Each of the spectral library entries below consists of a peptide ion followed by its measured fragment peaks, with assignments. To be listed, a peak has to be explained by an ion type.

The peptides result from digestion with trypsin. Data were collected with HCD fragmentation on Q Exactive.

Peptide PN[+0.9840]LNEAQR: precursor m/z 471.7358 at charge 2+
-----
70.066 ... 100% imm P
84.045 ... 2% imm E-H2O
86.097 ... 32% imm L/I
87.056 ... 5% imm N
102.055 ... 1% imm E
112.087 ... 1% imm R-NH3
175.120 ... 8% y1
185.092 ... 19% a2
213.087 ... 38% b2
303.176 ... 2% y2
326.171 ... 5% b3
374.214 ... 9% y3
423.186 ... 2% b4-NH3
440.215 ... 2% b4
463.219 ... 2% precursor-NH3^2
617.299 ... 19% y5
730.385 ... 22% y6
845.412 ... 16% y7
-----
Reliability: near certain

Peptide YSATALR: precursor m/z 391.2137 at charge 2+
-----
60.045 ... 3% imm S
74.061 ... 7% imm T
86.097 ... 22% imm L/I
131.082 ... 2% internal-SA-CO
136.076 ... 100% imm Y
159.076 ... 2% internal-SA
173.092 ... 2% internal-AT
175.119 ... 10% y1
223.108 ... 18% a2
233.092 ... 7% b2-H2O
251.103 ... 5% b2
271.176 ... 4% y2-NH3
288.201 ... 2% y2
359.239 ... 3% y3
460.289 ... 9% y4
531.325 ... 22% y5
600.345 ... 3% y6-H2O
618.356 ... 24% y6
-----
Reliability: near certain